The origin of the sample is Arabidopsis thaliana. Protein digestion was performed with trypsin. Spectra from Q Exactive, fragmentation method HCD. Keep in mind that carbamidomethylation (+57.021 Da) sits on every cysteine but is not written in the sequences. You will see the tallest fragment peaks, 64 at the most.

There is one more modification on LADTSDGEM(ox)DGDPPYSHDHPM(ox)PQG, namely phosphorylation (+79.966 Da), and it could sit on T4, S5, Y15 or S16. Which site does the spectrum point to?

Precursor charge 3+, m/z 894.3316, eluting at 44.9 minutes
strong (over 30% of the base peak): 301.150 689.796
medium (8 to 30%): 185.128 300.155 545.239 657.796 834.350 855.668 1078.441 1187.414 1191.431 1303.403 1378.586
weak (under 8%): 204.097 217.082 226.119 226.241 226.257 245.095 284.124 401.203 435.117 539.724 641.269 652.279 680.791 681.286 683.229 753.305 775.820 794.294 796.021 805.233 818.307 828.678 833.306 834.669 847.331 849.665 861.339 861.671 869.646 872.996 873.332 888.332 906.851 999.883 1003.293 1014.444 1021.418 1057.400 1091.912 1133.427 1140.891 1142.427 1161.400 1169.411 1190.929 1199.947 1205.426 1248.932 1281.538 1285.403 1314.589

site: S5 | peptide: LADTS(ph)DGEM(ox)DGDPPYSHDHPM(ox)PQG. Take b4+ at 401.203 and y20++ at 1140.891: this evidence fits S5 and not T4. The observation of y12++ at 689.796, b12+ at 1303.403 and y12+ at 1378.586 is consistent with S5 and inconsistent with Y15. On the basis of y12++ at 689.796, b12+ at 1303.403 and y12+ at 1378.586, the site that fits is S5, not S16.

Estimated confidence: secure
Matched peaks:
| m/z | ion |
|---|---|
| 185.128 | b2+ |
| 204.097 | y2+ |
| 217.082 | int(DT) |
| 226.119 | int(PQ) |
| 245.095 | int(PM(ox)) |
| 284.124 | y3-NH3+ |
| 300.155 | b3+ |
| 301.150 | y3+ |
| 401.203 | b4+ |
| 435.117 | int(M(ox)DGD) |
| 545.239 | y5+ |
| 641.269 | y11++ |
| 657.796 | y12-CH4SO++ |
| 680.791 | y12-H2O++ |
| 681.286 | y12-NH3++ |
| 683.229 | b6+ |
| 689.796 | y12++ |
| 775.820 | y14++ |
| 861.671 | prec-H3PO4+++ |
| 872.996 | prec-CH4SO+++ |
| 873.332 | prec-CH4SO+++ iso1 |
| 888.332 | prec-H2O+++ |
| 906.851 | y16++ |
| 999.883 | y18++ |
| 1021.418 | y9+ |
| 1057.400 | y19++ |
| 1091.912 | y20-H3PO4++ |
| 1140.891 | y20++ |
| 1142.427 | y21-H3PO4++ |
| 1190.929 | b21++ |
| 1191.431 | b21++ iso1 |
| 1199.947 | y22-H3PO4++ |
| 1205.426 | b12-H3PO4+ |
| 1248.932 | y22++ |
| 1281.538 | y11+ |
| 1285.403 | b12-H2O+ |
| 1303.403 | b12+ |
| 1314.589 | y12-CH4SO+ |
| 1378.586 | y12+ |